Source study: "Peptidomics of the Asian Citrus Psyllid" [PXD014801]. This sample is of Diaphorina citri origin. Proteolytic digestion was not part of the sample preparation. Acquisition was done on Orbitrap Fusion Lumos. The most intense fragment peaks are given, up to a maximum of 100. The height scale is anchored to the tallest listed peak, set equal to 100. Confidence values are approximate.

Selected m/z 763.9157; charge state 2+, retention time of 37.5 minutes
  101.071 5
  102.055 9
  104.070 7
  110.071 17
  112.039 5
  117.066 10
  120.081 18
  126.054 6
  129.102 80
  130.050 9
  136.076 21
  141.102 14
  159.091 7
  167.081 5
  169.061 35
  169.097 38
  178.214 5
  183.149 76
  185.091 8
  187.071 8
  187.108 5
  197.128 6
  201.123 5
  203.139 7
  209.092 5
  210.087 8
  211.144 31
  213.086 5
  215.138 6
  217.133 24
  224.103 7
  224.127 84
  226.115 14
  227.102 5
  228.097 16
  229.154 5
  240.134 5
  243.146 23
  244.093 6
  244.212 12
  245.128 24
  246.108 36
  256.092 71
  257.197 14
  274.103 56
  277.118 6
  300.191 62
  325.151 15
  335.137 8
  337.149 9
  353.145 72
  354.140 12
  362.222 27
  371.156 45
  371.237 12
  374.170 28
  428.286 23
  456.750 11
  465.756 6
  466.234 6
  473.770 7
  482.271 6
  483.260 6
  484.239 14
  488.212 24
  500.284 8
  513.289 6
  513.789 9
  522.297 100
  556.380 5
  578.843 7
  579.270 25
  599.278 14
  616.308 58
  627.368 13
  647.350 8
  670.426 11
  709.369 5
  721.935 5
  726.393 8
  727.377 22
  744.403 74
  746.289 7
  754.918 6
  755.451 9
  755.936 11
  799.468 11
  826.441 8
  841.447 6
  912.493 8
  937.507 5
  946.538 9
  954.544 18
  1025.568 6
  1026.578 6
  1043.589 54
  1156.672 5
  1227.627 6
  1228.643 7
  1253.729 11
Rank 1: [Acetyl]-SGSPLPFENKKPAL
Probability correct: 99%
Lower-ranked matches: none
Modified residues: acetylation on the N-terminus | Calculated monoisotopic mass: 1525.8140 Da | Error: +1.8 ppm | Intensity explained: 66% | Cleavages seen: 12 of 13
Identified fragments:
* 522.297 = y9 2+
* 183.149 = int. PL-CO
* 744.403 = int. PFENKK
* 353.145 = b4-H2O
* 256.092 = b3-H2O
* 300.191 = y3
* 616.308 = int. PFENK
* 274.103 = b3
* 1043.589 = y9
* 371.156 = b4
* 169.097 = int. PA
* 246.108 = a3
* 169.061 = b2-H2O
* 211.144 = int. PL
* 374.170 = int. PFE
* 217.133 = int. PF-CO
* 245.128 = int. PF
* 488.212 = int. PFEN
* 428.286 = y4
* 243.146 = int. NK
* 120.081 = imm F
* 141.102 = int. PA-CO
* 257.197 = int. KK
* 484.239 = b5
* 627.368 = y11 2+
* 371.237 = int. NKK
* 670.426 = y6
* 799.468 = y7
* 1253.729 = y11
* 102.055 = a1
* 130.050 = b1
* 513.789 = y9-NH3 2+
* 946.538 = y8
* 185.091 = int. SP
* 187.071 = b2
* 500.284 = int. ENKK
* 473.770 = y8 2+
* 578.843 = y10 2+
* 203.139 = y2
* 277.118 = int. FE
* 1026.578 = y9-H2O isotope
* 1227.627 = b11
* 466.234 = b5-H2O
* 513.289 = y9-H2O 2+
* 244.093 = int. EN
* 1025.568 = y9-H2O
* 556.380 = y5
* 167.081 = int. SP-H2O
* 1156.672 = y10